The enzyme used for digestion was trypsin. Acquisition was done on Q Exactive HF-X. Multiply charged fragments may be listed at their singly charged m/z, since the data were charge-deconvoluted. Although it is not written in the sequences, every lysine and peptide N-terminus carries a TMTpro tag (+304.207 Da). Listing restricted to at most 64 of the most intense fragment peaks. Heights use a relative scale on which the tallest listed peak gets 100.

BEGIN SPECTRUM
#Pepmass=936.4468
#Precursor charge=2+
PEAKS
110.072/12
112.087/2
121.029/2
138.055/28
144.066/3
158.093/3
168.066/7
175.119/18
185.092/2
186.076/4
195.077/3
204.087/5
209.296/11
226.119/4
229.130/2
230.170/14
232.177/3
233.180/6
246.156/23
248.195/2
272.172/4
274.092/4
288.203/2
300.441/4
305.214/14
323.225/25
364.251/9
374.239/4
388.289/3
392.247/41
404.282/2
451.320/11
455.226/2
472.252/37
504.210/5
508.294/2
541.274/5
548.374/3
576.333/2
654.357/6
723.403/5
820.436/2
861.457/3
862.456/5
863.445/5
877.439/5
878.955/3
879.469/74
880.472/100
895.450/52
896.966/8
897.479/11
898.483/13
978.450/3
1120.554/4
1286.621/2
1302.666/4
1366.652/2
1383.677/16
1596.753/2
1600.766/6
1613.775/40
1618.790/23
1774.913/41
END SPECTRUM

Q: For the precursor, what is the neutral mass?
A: 1870.879 Da = 2 × (m/z − 1.00728).

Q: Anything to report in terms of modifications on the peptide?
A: Yes, the peptide has phosphorylation on S10.

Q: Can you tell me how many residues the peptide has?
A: Residues: 14.

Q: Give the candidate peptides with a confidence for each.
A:
  SPSFGDPQLS(ph)PEAR, high, 99%

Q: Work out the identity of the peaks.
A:
* 879.469 = y(8)-98
* 895.450 = b(6)
* 392.247 = b(1)
* 472.252 = y(4)
* 246.156 = y(2)
* 175.119 = y(1)
* 305.214 = tag ion
* 364.251 = a(1)
* 654.357 = y(6)-98
* 504.210 = PSFGD internal
* 723.403 = b(4)
* 541.274 = y(5)-98
* 877.439 = b(6)-18
* 1120.554 = b(8)
* 1302.666 = b(10)-98
* 158.093 = y(1)-17
* 112.087 = R-17 immonium
* 576.333 = b(3)
* 229.130 = y(2)-17
* 455.226 = y(4)-17

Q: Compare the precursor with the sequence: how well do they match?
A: The expected m/z is 936.4466, making the error +0.2 ppm.

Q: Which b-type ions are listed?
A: b1, b3, b4, b6 and b8.

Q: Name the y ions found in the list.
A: y1, y2 and y4.

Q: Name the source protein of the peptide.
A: Supervillin (SVIL, O95425), residues 261 to 274.